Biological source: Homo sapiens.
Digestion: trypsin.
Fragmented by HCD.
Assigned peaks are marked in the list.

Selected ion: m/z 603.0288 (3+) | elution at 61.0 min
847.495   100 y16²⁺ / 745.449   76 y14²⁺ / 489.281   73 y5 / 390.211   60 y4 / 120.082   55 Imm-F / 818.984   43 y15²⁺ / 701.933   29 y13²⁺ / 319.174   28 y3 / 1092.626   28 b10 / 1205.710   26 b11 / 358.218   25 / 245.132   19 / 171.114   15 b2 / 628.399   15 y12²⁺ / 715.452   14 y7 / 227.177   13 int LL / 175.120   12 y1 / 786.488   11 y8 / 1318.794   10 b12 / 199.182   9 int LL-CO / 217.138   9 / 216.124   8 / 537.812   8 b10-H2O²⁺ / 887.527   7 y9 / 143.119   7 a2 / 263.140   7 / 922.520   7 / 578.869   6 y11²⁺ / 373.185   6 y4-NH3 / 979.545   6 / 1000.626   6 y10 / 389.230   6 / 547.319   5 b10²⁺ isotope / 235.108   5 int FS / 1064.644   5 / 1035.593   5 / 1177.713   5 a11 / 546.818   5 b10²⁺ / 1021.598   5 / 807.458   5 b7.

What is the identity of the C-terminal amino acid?
The residue is arginine (R).

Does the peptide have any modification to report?
Negative.

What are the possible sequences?
LGFSFVRITALLVAGSR, 0.99